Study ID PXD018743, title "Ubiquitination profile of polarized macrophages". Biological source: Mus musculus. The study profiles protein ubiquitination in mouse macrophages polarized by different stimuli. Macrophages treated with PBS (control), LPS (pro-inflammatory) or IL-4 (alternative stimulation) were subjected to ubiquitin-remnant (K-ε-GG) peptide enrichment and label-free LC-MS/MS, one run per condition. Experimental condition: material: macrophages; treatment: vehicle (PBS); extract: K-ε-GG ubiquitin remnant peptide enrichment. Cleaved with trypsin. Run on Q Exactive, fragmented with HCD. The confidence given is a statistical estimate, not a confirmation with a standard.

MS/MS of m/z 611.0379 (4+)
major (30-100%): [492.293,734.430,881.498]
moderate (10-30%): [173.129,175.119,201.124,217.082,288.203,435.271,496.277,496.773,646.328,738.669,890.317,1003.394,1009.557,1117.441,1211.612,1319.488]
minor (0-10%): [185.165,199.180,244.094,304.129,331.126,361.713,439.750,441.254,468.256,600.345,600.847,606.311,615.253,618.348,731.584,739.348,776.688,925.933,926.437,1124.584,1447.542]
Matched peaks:
* 175.12 = y1 +R
* 288.20 = y2 +L
* 435.27 = y3 +F
* 492.29 = y4 +G
* 734.43 = y5 +K(+114.04)
* 881.50 = y6 +F
* 441.25 = y6 2+
* 1009.56 = y7 +Q
* 1124.58 = y8 +D
* 1211.61 = y9 +S
* 606.31 = y9 2+
* 925.93 = y14 2+
* 776.69 = y18 3+
* 201.12 = b2 +IS
* 1003.39 = b8
* 496.77 = y7-NH3 2+
* 173.13 = a2
* 217.08 = internal-SE
* 244.09 = internal-EN
* 331.13 = internal-SEN
* 926.44 = y14 2+ iso1
Peptide candidates:
* ISENFHC(+57.02)DLNSDQFK(+114.04)GFLR, firm
Modified residues: carbamidomethylation on C7 and a diglycine remnant of ubiquitin on K15; Elemental formula: C106H157N31O34S; Precursor mass error: -0.2 ppm; Order not shown by the fragments: E3-F5, H6-D8, L9-N10